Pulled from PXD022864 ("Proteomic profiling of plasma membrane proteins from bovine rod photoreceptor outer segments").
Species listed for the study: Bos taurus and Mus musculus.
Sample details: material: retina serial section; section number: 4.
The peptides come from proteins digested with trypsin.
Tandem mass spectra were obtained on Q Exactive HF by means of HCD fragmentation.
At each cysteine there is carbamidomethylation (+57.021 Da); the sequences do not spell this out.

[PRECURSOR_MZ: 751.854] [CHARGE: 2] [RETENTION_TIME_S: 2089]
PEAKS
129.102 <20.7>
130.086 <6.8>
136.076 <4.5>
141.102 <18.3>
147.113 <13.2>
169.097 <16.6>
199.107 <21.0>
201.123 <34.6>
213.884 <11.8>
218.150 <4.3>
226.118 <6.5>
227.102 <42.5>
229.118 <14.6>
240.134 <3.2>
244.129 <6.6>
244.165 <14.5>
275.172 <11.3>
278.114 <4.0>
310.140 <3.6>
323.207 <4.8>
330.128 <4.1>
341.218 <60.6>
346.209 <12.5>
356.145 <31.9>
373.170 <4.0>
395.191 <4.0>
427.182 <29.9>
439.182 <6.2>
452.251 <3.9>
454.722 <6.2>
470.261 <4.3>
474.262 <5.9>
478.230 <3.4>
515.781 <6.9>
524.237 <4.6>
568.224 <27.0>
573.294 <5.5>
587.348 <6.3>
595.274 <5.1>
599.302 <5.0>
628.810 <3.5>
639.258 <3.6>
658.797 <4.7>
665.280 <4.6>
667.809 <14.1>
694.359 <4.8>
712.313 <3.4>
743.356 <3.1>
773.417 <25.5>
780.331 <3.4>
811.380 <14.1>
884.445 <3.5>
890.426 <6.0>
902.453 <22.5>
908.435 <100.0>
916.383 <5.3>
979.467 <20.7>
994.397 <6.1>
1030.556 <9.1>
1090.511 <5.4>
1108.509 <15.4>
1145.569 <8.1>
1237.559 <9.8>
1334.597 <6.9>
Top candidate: PAPEEAPPDEEPPK - confident, 99%
PTMs: none; Formula: C66H99N15O25; Monoisotopic mass: 1501.6937 Da; Explained intensity: 69%; Cleavages seen: 11 of 13; From protein: Rod outer segment membrane protein 1 (Rom1, P32958); Protein's organism: Mus musculus; Observed mass: 1501.693 Da; Residues whose order the peaks leave open: P1-A2, P8-D9
Fragment annotation: {"147.113": "y1 +K", "244.165": "y2 +P", "341.218": "y3 +P", "470.261": "y4 +E", "599.302": "y5 +E", "811.380": "y7 +PD", "908.435": "y8 +P", "454.722": "y8++", "979.467": "y9 +A", "1108.509": "y10 +E", "1237.559": "y11 +E", "1334.597": "y12 +P", "667.809": "y12++", "169.097": "b2 +PA", "395.191": "b4 +PE", "524.237": "b5 +E", "595.274": "b6 +A", "129.102": "y1-H2O", "130.086": "y1-NH3", "323.207": "y3-H2O", "452.251": "y4-H2O", "890.426": "y8-H2O", "1090.511": "y10-H2O", "658.797": "y12-H2O++", "141.102": "a2", "199.107": "internal-PE-CO", "227.102": "internal-PE", "310.140": "internal-PPD", "330.128": "internal-EEA", "356.145": "internal-PEE", "427.182": "internal-APEE", "439.182": "internal-PPDE", "568.224": "internal-PPDEE", "665.280": "internal-PPDEEP"}